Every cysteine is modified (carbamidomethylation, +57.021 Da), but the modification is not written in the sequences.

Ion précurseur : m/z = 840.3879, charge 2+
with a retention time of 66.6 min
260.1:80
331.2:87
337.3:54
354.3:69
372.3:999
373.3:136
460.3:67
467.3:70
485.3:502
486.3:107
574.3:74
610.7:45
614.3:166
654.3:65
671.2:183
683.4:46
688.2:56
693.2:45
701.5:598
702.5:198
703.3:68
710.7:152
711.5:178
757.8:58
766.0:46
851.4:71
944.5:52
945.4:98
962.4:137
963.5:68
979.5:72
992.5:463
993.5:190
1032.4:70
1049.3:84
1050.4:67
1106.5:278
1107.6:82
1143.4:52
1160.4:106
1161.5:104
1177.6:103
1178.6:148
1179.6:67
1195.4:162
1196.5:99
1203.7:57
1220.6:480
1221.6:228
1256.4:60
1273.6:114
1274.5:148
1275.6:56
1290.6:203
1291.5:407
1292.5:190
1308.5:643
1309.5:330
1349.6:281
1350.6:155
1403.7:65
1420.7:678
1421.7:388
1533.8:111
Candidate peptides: {"MQAENNYQSELPQK": "leaning", "MQAENNYQSEIPQK": "doubtful"}
Mass alone cannot separate the I and L versions.
Precursor neutral mass: 1678.761 Da
Interpreted peaks (best match): 372.3: y3 +PQK; 485.3: y4 +L; 614.3: y5 +E; 701.5: y6 +S; 992.5: y8 +YQ; 1106.5: y9 +N; 1220.6: y10 +N; 1349.6: y11 +E; 1420.7: y12 +A; 710.7: y12^2; 260.1: b2 +MQ; 331.2: b3 +A; 460.3: b4 +E; 574.3: b5 +N; 688.2: b6 +N; 851.4: b7 +Y; 979.5: b8 +Q; 1195.4: b10 +SE; 1308.5: b11 +L; 1533.8: b13 +PQ; 354.3: y3-H2O; 467.3: y4-H2O; 683.4: y6-H2O; 1403.7: y12-NH3; 766.0: y13-H2O^2; 671.2: b6-NH3; 962.4: b8-NH3; 1049.3: b9-NH3; 1177.6: b10-H2O; 1290.6: b11-H2O; 1291.5: b11-NH3; 373.3: y3+i; 486.3: y4+i; 702.5: y6+i; 963.5: b8-NH3+i; 993.5: y8+i; 1050.4: b9-NH3+i; 1107.6: y9+i; 1196.5: b10+i; 1221.6: y10+i; 1292.5: b11-NH3+i; 1309.5: b11+i; 1350.6: y11+i; 1421.7: y12+i

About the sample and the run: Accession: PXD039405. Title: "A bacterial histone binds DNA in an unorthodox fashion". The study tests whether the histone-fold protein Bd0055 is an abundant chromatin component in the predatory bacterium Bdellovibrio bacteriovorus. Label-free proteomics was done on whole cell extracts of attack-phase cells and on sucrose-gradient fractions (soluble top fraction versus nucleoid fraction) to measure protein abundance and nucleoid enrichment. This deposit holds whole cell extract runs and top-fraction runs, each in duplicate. Conditions of this sample: organism: Bdellovibrio bacteriovorus; material: cells; extract: sucrose gradient top fraction (soluble cytosolic proteins); method: LTQ Orbitrap Velos, CID, 120 min stepped gradient. The peptides result from digestion with trypsin. The fragmentation method was CID. Fragment masses are of low resolution, good to about 0.5 m/z.